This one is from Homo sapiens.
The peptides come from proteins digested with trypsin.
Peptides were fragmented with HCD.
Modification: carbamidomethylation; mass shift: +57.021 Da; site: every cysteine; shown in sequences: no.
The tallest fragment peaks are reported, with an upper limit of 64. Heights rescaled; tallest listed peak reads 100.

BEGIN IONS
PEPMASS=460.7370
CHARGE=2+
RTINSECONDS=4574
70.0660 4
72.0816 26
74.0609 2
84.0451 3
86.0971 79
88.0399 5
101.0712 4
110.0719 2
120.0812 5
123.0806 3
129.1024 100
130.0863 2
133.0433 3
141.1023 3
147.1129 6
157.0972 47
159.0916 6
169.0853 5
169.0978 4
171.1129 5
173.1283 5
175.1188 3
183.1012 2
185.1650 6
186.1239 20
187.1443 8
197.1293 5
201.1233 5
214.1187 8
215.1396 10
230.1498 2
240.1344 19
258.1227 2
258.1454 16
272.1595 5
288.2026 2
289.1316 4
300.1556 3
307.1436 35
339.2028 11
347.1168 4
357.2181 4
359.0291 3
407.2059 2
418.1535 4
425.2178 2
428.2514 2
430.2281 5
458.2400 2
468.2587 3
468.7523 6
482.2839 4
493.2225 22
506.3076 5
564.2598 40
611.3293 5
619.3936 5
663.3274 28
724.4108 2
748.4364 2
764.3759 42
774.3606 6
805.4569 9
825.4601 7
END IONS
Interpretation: [+43.0058]-ITVAWCK 0.99
PTMs: carbamylation on the N-terminus
Monoisotopic mass: 919.4586 Da
Precursor error: +0.9 ppm
Bonds covered: 6 of 6
Protein: DNA topoisomerase 1 (TOP1, P11387)
Position in protein: 728-734
Peak labels:
147.1129 → y1
307.1436 → y2
493.2225 → y3
564.2598 → y4
663.3274 → y5
764.3759 → y6
157.0972 → b1
258.1454 → b2
428.2514 → b4
774.3606 → b6
130.0863 → y1-NH3
289.1316 → y2-H2O
240.1344 → b2-H2O
339.2028 → b3-H2O
129.1024 → a1
230.1498 → a2
171.1129 → int. VA
173.1283 → int. TV-CO
201.1233 → int. TV
258.1227 → int. AW
272.1595 → int. TVA
347.1168 → int. WC
418.1535 → int. AWC
458.2400 → int. TVAW
72.0816 → Imm-V
74.0609 → Imm-T
86.0971 → Imm-L/I
133.0433 → Imm-C(cam)
159.0916 → Imm-W